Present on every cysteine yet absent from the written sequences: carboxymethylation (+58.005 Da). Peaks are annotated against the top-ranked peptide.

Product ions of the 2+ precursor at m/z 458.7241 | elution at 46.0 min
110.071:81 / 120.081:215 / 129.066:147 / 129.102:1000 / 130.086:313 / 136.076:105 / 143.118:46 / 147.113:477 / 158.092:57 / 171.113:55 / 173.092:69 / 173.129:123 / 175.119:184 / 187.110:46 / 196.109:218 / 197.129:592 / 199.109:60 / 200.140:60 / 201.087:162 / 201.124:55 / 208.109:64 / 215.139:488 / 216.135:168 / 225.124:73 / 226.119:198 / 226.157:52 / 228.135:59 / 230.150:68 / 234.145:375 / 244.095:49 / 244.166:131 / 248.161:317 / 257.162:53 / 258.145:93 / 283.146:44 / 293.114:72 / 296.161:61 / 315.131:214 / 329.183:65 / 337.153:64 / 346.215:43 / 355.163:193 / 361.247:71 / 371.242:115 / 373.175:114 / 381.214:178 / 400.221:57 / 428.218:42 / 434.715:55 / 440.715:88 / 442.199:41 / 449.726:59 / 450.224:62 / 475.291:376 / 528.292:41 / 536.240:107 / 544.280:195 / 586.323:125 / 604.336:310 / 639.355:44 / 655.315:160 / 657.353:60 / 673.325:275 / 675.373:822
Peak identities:
| m/z | ion |
|---|---|
| 147.113 | y(1) +K |
| 234.145 | y(2) +S |
| 381.214 | y(3) +F |
| 544.280 | y(4) +Y |
| 673.325 | y(5) +E |
| 373.175 | b(3) +(+27.99)-SKE |
| 536.240 | b(4) +Y |
| 129.102 | y(1)-H2O |
| 130.086 | y(1)-NH3 |
| 655.315 | y(5)-H2O |
| 226.119 | b(2)-H2O |
| 355.163 | b(3)-H2O |
| 216.135 | a(2) |
| 449.726 | p-H2O(2+) |
| 120.081 | imm F |
| 136.076 | imm Y |
| 450.224 | p-H2O(2+) 13C |
Match: (+27.99)-SKEYFSK
Confidence: 90%
Other contenders: none close
PTMs: formylation on the N-terminus; Mass error: -0.2 ppm; Matched intensity: 40%; Bond coverage: 5 of 6; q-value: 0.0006; Measured neutral mass: 915.434 Da

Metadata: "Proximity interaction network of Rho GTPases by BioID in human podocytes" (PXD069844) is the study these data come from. The sample was sourced from Homo sapiens. The sample: material: immortalized podocytes, streptavidin pulldown; treatment: BioID bait Cdc42; genotype: wild type. The proteins had been digested by trypsin. The instrument used was Orbitrap Fusion.